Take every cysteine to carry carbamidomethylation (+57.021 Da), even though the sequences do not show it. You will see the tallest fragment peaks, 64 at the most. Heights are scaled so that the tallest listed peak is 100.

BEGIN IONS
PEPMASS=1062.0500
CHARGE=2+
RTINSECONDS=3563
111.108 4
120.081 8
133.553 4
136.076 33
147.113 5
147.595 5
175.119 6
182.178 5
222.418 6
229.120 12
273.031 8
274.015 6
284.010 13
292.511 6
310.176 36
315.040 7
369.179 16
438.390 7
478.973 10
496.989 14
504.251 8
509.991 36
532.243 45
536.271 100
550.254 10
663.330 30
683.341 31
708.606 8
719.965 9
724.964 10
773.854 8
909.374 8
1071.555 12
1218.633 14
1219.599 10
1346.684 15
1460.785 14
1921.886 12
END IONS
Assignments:
y1 +K 147.113
y2 +Y 310.176
y4 +PE 536.271
y5 +F 683.341
y8 +FQI 1071.555
y9 +F 1218.633
y10 +Q 1346.684
b2 +DL 229.120
b5 +YSA 550.254
b6 +L 663.330
b5-18 532.243
F immonium 120.081
Y immonium 136.076
Likeliest peptide: DLYSALIQFFQIFPEYK as its M+1 isotope (0.90)
Formula: C105H148N20O27
Calculated mass: 2121.0823 Da
Backbone bonds with an ion: 10 of 16
From protein: Probable serine carboxypeptidase CPVL (CPVL, Q9H3G5)
Organism: Homo sapiens
Neutral mass: 2122.085 Da (M+1 peak)

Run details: Sample: Homo sapiens. Protease for the digest: trypsin. Fragmentation used: HCD.